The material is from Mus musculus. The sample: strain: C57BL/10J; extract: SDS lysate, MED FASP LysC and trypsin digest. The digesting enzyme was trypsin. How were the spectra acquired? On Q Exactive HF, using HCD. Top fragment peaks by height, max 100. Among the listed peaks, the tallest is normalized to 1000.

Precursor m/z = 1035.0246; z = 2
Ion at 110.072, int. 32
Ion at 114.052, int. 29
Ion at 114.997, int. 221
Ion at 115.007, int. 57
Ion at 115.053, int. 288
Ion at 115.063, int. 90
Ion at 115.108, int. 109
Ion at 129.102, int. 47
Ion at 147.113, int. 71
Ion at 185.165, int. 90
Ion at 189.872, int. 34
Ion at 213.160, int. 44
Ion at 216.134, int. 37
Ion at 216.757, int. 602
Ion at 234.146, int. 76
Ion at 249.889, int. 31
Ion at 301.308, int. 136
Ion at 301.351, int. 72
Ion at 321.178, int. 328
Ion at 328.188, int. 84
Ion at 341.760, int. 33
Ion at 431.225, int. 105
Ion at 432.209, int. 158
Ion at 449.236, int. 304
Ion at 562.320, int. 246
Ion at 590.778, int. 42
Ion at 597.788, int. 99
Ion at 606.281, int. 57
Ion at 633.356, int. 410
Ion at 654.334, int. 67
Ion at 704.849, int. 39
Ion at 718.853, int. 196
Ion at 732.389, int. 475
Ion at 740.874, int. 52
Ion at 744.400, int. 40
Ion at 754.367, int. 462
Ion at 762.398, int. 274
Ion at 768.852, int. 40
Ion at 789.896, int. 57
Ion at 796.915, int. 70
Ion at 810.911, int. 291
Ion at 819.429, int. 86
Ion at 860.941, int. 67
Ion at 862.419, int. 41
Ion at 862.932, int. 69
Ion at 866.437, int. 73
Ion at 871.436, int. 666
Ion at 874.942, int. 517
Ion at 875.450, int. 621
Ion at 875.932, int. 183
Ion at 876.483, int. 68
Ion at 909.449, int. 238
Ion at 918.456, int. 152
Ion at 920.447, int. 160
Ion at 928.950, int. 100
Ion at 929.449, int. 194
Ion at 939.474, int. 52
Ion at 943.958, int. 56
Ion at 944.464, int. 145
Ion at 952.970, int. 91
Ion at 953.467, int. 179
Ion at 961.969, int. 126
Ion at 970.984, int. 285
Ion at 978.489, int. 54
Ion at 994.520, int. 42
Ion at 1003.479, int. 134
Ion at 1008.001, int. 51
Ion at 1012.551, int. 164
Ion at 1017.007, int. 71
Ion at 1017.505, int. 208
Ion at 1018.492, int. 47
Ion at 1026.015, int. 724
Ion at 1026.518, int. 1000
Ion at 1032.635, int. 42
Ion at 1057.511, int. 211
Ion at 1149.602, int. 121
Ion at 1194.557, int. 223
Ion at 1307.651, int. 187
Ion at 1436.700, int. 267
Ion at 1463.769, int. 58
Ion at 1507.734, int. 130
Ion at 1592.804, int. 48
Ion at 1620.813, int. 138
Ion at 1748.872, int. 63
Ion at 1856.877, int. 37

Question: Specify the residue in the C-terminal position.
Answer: Lysine, i.e. K.

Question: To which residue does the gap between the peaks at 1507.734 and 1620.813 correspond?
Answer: The separation is 113.079, consistent with leucine or isoleucine (L/I) at residue mass 113.084.

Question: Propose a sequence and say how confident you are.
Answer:
* LVDYDSARHHLEALQSSK (confidence 99%)

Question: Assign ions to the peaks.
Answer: 1026.518 p-NH3++, 1026.015 p-H2O++, 871.436 y15++, 875.450 b15++ isotope, 874.942 b15++, 732.389 y13++, 754.367 b13++, 633.356 y6, 321.178 y3, 449.236 y4, 810.911 b14++, 762.398 y7, 1436.700 b12, 562.320 y5, 909.449 b16-H2O++, 1194.557 b10, 1057.511 b9, 718.853 b12++, 929.449 y16++ isotope, 1307.651 b11, 953.467 b17-NH3++, 1012.551 y9, 920.447 b8, 432.209 y4-NH3, 918.456 b16++, 1620.813 b14, 1507.734 b13, 961.969 b17++, 1149.602 y10, 431.225 y4-H2O, 928.950 y16++, 597.788 b10++, 952.970 b17-H2O++, 185.165 a2, 328.188 b3, 234.146 y2, 866.437 b15-NH3++, 147.113 y1, 862.932 y15-NH3++, 654.334 b11++, 1748.872 b15, 1463.769 y13, 789.896 y14++, 606.281 b5, 978.489 y17++, 129.102 y1-H2O, 213.160 b2, 994.520 y9-H2O, 862.419 y15-H2O++, 744.400 y7-H2O, 1856.877 y16, 216.134 y2-H2O, 110.072 Imm-H

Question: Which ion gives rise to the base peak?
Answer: The identity of the m/z 1026.518 peak is p-NH3++: the whole peptide after loss of ammonia.

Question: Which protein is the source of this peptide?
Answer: Amphiphysin (Amph, Q7TQF7), residues 142 to 159 (shared; other genes: 1).